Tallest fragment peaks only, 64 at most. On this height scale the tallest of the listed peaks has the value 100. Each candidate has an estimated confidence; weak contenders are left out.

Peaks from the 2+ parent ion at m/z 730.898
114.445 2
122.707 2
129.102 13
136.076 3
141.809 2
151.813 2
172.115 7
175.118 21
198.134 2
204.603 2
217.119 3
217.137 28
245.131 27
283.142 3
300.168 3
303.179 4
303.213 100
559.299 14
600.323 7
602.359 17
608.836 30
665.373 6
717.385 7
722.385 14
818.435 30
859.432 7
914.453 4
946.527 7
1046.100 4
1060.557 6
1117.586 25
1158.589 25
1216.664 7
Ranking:
#1 MLVGNKTDLADKR (very high)
Modifications: none; Calculated mass: 1459.7817 Da
Annotation: 303.213 = y2 | 818.435 = y7 | 608.836 = y11++ | 217.137 = a2 | 245.131 = b2 | 1117.586 = y10 | 1158.589 = b11 | 175.118 = y1 | 602.359 = y5 | 722.385 = parent-NH3++ | 559.299 = y10++ | 859.432 = b8 | 600.323 = y11-NH3++ | 1216.664 = y11 | 946.527 = y8 | 717.385 = y6 | 1060.557 = y9 | 665.373 = y12++ | 300.168 = int GNK

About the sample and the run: Organism(s): Homo sapiens. MS/MS fragmentation: HCD.